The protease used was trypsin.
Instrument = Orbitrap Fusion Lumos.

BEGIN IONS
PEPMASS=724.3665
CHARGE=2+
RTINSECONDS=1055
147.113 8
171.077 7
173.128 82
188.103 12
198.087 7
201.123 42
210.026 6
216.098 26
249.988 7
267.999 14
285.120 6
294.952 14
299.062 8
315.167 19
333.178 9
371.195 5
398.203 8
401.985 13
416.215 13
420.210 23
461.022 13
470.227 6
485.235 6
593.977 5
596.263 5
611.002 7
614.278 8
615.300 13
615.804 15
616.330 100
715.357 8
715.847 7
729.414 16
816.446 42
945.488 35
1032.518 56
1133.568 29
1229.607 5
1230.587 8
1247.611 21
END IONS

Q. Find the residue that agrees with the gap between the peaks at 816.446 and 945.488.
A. The spacing of 129.042 matches glutamate (E), whose residue mass is 129.043.

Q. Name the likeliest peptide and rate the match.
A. SLNTSESLPVSGEK
P(correct): 0.99
Close rivals: none

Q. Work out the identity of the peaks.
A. y6+ 616.330 | a2+ 173.128 | y10+ 1032.518 | b2+ 201.123 | y8+ 816.446 | y9+ 945.488 | y11+ 1133.568 | int NT 216.098 | y4+ 420.210 | y12+ 1247.611 | b3+ 315.167 | y7+ 729.414 | y12-H2O++ M+1 615.804 | b4+ 416.215 | y12-H2O++ 615.300 | int NT-CO 188.103 | y3+ 333.178 | y1+ 147.113 | b6-H2O+ 614.278 | y12-NH3+ 1230.587 | p-H2O++ 715.357 | b4-H2O+ 398.203 | int NT-H2O 198.087 | p-NH3++ 715.847 | b5-H2O+ 485.235 | int PVSGE 470.227 | y12-H2O+ 1229.607

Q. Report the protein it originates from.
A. Bromodomain adjacent to zinc finger domain protein 1A (baz1a.L, A0A1L8FAQ0), residues 942 to 955.

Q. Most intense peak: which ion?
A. The signal at m/z 616.330 corresponds to y6+, namely the last 6 residues (PVSGEK), charge 1+.

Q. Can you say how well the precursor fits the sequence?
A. Compared with the calculated m/z (724.3674), the error amounts to -1.2 ppm.

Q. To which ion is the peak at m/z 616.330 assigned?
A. The identity of the m/z 616.330 peak is y6+: the last 6 residues (PVSGEK), charge 1+.